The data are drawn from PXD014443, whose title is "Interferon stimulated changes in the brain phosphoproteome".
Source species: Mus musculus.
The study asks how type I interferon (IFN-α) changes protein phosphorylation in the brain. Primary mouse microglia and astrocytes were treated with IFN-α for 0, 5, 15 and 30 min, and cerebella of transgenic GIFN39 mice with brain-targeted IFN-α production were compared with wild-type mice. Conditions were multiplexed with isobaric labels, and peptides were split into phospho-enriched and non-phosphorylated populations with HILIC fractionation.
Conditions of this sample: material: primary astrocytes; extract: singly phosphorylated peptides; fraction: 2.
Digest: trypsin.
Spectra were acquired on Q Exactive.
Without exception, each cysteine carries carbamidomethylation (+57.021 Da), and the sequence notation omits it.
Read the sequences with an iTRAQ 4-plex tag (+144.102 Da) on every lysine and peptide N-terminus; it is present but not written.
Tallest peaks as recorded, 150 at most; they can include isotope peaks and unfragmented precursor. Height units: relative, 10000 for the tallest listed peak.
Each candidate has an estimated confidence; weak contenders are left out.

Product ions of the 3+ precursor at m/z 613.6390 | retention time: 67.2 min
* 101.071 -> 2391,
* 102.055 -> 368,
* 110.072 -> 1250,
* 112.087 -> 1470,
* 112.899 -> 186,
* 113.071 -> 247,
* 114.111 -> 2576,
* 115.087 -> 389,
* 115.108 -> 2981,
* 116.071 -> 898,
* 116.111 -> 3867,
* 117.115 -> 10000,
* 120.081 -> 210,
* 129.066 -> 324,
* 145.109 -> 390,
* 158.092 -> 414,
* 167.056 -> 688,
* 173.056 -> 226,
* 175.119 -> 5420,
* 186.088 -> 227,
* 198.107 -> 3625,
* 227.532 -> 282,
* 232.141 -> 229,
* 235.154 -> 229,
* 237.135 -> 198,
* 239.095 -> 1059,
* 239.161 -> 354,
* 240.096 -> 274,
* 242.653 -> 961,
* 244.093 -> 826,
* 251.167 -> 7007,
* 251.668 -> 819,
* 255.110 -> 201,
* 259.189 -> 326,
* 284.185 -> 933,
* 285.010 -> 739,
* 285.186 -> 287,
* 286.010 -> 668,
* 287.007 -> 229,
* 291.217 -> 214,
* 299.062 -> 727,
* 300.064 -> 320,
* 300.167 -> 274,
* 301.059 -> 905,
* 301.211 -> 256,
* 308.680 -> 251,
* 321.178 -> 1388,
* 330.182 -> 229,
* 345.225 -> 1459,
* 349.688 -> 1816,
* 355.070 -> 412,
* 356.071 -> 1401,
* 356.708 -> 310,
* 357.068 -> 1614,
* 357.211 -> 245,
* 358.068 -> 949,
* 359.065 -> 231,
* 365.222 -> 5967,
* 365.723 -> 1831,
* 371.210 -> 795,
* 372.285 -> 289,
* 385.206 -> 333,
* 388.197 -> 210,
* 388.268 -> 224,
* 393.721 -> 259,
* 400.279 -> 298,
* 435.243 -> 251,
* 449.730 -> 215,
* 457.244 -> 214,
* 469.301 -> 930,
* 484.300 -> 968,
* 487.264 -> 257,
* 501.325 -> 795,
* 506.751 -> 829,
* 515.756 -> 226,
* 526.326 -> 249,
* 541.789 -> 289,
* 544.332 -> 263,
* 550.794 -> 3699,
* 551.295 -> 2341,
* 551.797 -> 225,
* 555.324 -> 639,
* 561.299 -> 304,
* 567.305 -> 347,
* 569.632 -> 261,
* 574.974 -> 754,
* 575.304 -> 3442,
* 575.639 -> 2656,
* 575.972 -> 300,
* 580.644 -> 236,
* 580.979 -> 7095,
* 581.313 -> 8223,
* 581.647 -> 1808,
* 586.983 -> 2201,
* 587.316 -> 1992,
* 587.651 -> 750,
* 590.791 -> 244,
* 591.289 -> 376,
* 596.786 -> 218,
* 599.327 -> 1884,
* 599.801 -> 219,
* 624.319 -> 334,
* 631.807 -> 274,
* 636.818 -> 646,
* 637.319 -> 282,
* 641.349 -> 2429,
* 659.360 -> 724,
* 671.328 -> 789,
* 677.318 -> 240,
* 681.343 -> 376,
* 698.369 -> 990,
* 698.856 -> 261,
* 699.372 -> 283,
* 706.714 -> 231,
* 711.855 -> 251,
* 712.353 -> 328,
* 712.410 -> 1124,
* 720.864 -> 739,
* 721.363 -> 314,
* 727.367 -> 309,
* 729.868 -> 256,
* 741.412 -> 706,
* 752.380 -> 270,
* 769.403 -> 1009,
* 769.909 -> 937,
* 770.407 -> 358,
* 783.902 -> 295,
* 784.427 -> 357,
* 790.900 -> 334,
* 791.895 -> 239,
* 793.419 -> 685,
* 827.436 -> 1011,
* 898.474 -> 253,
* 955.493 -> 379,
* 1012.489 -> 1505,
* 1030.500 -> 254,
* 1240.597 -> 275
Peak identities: 175.119 = y(1), 345.225 = y(3), 501.325 = y(4), 251.167 = y(4)(2+), 308.680 = y(5)(2+), 365.222 = y(6)(2+), 550.794 = y(10)(2+), 636.818 = y(12)(2+), 301.211 = b(1), 400.279 = b(2), 158.092 = y(1)-17, 484.300 = y(4)-17, 242.653 = y(4)-17(2+), 599.327 = y(5)-17, 300.167 = y(5)-17(2+), 712.410 = y(6)-17, 356.708 = y(6)-17(2+), 827.436 = y(7)-17, 955.493 = y(8)-17, 541.789 = y(10)-18(2+), 671.328 = y(13)-98(2+), 720.864 = y(14)-98(2+), 469.301 = b(3)-98, 235.154 = b(3)-98(2+), 526.326 = b(4)-98, 641.349 = b(5)-98, 321.178 = b(5)-98(2+), 698.369 = b(6)-98, 349.688 = b(6)-98(2+), 769.403 = b(7)-98, 385.206 = b(7)-98(2+), 1012.489 = b(9)-98, 506.751 = b(9)-98(2+), 1240.597 = b(11)-98, 698.856 = b(12)-98(2+), 727.367 = b(13)-98(2+), 783.902 = b(14)-98(2+), 372.285 = a(2), 580.979 = prec-98(3+), 129.066 = internal GA, 173.056 = internal GD, 244.093 = internal QD, 101.071 = Q immonium, 112.087 = R-17 immonium, 145.109 = whole tag, 114.111 = reporter, 115.108 = reporter, 116.111 = reporter, 117.115 = reporter, 251.668 = y(4)(2+) isotope, 357.211 = y(6)-17(2+) isotope, 365.723 = y(6)(2+) isotope, 551.295 = y(10)(2+) isotope, 551.797 = y(10)(2+) 2nd isotope, 581.313 = prec-98(3+) isotope, 581.647 = prec-98(3+) 2nd isotope, 637.319 = y(12)(2+) isotope, 699.372 = b(6)-98 isotope, 721.363 = y(14)-98(2+) isotope, 770.407 = b(7)-98 isotope
Putative peptide: RVS[Phospho]GDGAQDLDRGLR
Assignment confidence: 99%
PTMs: phosphorylation on S3 | Cleavages seen: 9 of 14 | Protein match: Insulin receptor substrate 2 (Irs2, P81122) | Protein positions: 554-568 | Species: Mus musculus | Observed mass: 1837.895 Da | Order not fixed by the main ion series: G4-D5, G6-D9, G13-L14